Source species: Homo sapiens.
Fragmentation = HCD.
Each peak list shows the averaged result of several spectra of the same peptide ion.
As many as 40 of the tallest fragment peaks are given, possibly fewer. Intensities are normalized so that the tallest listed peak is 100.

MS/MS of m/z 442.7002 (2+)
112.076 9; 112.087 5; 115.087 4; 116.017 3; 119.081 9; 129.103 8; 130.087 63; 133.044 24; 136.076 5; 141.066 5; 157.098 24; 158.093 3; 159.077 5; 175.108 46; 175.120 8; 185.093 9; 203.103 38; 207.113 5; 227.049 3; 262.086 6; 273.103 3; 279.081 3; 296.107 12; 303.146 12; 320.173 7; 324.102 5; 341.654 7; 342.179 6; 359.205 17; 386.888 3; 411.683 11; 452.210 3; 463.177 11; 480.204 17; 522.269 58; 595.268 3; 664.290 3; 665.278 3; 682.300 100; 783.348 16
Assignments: 359.205: y3 +RPS, 522.269: y4 +Y, 783.348: y6 +TC[+57.0215], 203.103: b2 +TT, 682.300: b5 +C[+57.0215]YR, 341.654: b5(2+), 342.179: y3-NH3, 185.093: b2-H2O, 664.290: b5-H2O, 665.278: b5-NH3, 175.108: a2, 262.086: int. TC[+57.0215], 296.107: int. C[+57.0215]Y-CO, 320.173: int. YR, 324.102: int. C[+57.0215]Y, 480.204: int. C[+57.0215]YR, 112.087: Imm-R-NH3, 133.044: Imm-C(cam), 136.076: Imm-Y
Peptide: TTC[+57.0215]YRPS, confident
PTMs: carbamidomethylation on C3; Molecular formula: C36H57N11O13S; Share of listed intensity explained: 66%; Backbone bonds with an ion: 5 of 6